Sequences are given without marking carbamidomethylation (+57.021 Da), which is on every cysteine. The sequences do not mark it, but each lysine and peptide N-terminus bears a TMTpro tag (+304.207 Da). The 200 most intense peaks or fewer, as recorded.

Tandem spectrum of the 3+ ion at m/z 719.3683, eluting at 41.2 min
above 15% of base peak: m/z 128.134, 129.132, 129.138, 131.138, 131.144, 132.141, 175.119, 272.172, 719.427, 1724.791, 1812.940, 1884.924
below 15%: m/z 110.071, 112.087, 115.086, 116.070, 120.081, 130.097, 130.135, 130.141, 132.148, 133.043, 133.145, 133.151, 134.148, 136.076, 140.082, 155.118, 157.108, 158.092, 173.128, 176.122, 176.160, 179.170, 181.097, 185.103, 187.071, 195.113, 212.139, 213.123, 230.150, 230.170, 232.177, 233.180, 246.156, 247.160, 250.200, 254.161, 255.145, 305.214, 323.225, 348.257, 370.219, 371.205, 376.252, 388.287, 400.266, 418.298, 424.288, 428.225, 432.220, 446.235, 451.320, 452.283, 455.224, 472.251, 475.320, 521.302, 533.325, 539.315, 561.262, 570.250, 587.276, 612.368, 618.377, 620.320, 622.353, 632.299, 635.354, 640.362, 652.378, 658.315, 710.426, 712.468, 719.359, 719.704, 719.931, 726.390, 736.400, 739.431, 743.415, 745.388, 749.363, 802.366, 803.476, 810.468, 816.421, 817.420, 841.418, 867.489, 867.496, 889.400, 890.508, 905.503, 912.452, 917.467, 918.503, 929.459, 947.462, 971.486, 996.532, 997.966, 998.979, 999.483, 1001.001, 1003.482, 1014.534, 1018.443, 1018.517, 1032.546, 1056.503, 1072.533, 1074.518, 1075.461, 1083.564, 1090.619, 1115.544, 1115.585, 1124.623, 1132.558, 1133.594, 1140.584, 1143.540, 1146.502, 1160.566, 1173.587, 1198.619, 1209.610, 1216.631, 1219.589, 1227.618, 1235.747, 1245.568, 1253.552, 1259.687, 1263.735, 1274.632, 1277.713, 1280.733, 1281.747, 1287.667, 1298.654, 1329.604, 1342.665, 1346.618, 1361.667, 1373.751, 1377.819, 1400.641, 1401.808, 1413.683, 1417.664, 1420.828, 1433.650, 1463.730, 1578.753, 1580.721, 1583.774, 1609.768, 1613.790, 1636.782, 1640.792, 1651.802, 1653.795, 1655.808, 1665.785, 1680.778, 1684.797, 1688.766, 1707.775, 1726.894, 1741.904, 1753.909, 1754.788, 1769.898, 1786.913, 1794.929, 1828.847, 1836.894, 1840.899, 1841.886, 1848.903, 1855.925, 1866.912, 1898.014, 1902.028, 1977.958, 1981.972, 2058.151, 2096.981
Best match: FSTVAGESGSADTVRDPR
Match probability: 99%
Other possibilities: -
Monoisotopic mass: 2155.0830 Da
Bonds covered: 16 of 17
Measured neutral mass: 2155.083 Da
Stretches of unproven order: T13-V14
Labelled peaks: 112.087 imm(R-NH3) | 120.081 imm(F) | 128.134 reporter ion | 129.132 reporter ion | 129.138 reporter ion | 130.135 reporter ion | 130.141 reporter ion | 131.138 reporter ion | 131.144 reporter ion | 132.141 reporter ion | 132.148 reporter ion | 133.145 reporter ion | 133.151 reporter ion | 134.148 reporter ion | 157.108 y(1)-H2O | 158.092 y(1)-NH3 | 175.119 y(1) | 176.122 y(1) isotope | 187.071 internal GE | 254.161 y(2)-H2O | 255.145 y(2)-NH3 | 272.172 y(2) | 305.214 tag ion | 371.205 internal VRD | 424.288 a(1) | 452.283 b(1) | 472.251 internal DTVR | 521.302 b(2)-H2O | 539.315 b(2) | 612.368 a(3) | 622.353 b(3)-H2O | 640.362 b(3) | 726.390 y(6)-NH3 | 739.431 b(4) | 743.415 y(6) | 810.468 b(5) | 841.418 y(7)-NH3 | 867.489 b(6) | 912.452 y(8)-NH3 | 996.532 b(7) | 999.483 y(9)-NH3 | 1056.503 y(10)-NH3 | 1083.564 b(8) | 1140.584 b(9) | 1143.540 y(11)-NH3 | 1160.566 y(11) | 1209.610 b(10)-H2O | 1227.618 b(10) | 1298.654 b(11) | 1329.604 y(13)-NH3 | 1346.618 y(13) | 1400.641 y(14)-NH3 | 1413.683 b(12) | 1417.664 y(14) | 1613.790 b(14) | 1741.904 a(15) | 1769.898 b(15) | 1866.912 b(16)-H2O | 1884.924 b(16) | 1981.972 b(17)

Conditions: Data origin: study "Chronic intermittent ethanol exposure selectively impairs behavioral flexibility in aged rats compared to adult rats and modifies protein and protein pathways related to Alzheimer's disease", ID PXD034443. The sample was obtained from Rattus norvegicus. Experimental condition: material: hippocampus; time: aged (70 weeks old at start); tmt mix: ethanol gavage and water gavage rats; fraction: 22. Digest: trypsin. The instrument used was Q Exactive HF.